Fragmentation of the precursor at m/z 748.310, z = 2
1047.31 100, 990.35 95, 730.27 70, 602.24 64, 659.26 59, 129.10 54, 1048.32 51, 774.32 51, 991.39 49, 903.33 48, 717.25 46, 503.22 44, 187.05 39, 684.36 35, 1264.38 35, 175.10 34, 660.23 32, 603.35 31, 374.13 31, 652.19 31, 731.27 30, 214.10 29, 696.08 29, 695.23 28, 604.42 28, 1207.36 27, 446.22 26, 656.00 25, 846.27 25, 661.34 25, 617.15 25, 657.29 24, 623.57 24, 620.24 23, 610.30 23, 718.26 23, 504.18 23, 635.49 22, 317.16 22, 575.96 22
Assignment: SSGGC(cam)GSEDGVE(cam)AAR
Conf.: tentative
Lower-ranked matches: SSGGC(cam)GSED(cam)GVEAAR (doubtful); SSGGC(cam)GSE(cam)DGVEAAR (doubtful)
Measured neutral mass: 1494.605 Da
Annotation (first sequence):
ion	m/z
y1	175.10
b3-H2O	214.10
y3	317.16
y4	503.22
y5	602.24
y5 13C	603.35
y6	659.26
y6 13C	660.23
y7	774.32
y8	903.33
y9	990.35
y9 13C	991.39
y10	1047.31
y10 13C	1048.32
y11	1207.36
y12	1264.38

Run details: The sample derives from Exaiptasia diaphana. Sample conditions: material: host tissue fraction (symbionts removed). Proteolysis was carried out with trypsin. Fragmentation by HCD; spectra measured on Orbitrap Fusion Lumos. Fragment tolerance: 0.5 m/z.